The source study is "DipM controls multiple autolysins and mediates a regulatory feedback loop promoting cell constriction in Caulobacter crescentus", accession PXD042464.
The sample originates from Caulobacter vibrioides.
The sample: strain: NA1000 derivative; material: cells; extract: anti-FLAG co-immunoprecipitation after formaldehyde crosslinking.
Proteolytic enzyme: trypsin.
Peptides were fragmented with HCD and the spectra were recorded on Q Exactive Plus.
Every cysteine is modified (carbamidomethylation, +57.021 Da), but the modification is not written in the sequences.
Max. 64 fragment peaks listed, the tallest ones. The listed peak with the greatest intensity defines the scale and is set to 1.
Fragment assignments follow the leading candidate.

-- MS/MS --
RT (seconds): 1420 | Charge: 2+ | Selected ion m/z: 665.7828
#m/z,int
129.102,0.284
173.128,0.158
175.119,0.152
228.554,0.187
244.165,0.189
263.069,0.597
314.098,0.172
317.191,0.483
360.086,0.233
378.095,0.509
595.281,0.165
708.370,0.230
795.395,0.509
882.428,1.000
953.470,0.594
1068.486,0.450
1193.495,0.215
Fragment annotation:
y1	175.12
b2	263.07
b3-CH4SO	314.10
y3	317.19
b3-H2O	360.09
b3	378.10
y5	595.28
y6	708.37
y7	795.40
y8	882.43
y9	953.47
y10	1068.49
Possible sequences:
* M[Oxidation]DDASSLYDAAR (0.99)
PTMs: oxidation on M1
Calculated mass: 1329.5507 Da
Matched intensity: 83%
Backbone bonds with an ion: 8 of 11
Taxon: Caulobacter vibrioides
Neutral mass: 1329.551 Da